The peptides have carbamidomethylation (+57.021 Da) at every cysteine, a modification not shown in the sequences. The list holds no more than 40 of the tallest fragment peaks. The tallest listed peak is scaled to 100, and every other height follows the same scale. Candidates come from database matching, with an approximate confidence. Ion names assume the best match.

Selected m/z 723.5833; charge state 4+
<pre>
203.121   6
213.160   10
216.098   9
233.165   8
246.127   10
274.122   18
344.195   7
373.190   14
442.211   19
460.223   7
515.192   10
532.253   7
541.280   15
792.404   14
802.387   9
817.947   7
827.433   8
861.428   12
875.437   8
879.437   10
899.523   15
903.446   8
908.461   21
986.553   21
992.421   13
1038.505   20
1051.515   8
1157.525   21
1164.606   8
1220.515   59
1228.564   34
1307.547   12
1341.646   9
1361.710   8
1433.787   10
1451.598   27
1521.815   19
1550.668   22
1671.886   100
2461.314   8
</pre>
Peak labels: 992.42 (y8), 1220.52 (y10 +PM), 1307.55 (y11 +S), 1451.60 (y13 +GS), 1550.67 (y14 +V), 532.25 (b4), 792.40 (b6 +LF), 879.44 (b7 +S), 1157.53 (b9 +YD), 1228.56 (b10 +A), 1341.65 (b11 +L), 861.43 (b7-H2O)
Best candidate: YRPDLFSYDALVGSSPMSNCEHAFK - 90%
PTMs: only the fixed ones | Precursor mass error: -0.5 ppm | Backbone bonds with an ion: 10 of 24 | Protein's organism: Nematostella vectensis | Stretches of unproven order: Y1-D4, L5-F6, Y8-D9, G13-S14, P16-M17, S18-K25

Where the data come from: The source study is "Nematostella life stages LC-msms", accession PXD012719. Species: Nematostella vectensis. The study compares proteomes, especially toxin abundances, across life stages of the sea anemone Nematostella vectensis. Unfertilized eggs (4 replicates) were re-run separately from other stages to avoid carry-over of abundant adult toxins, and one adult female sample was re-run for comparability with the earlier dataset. Protease: trypsin. Which instrument? Q Exactive. Peaks come from MaxQuant's processed lists, in which most multiply charged fragments are given as 1+.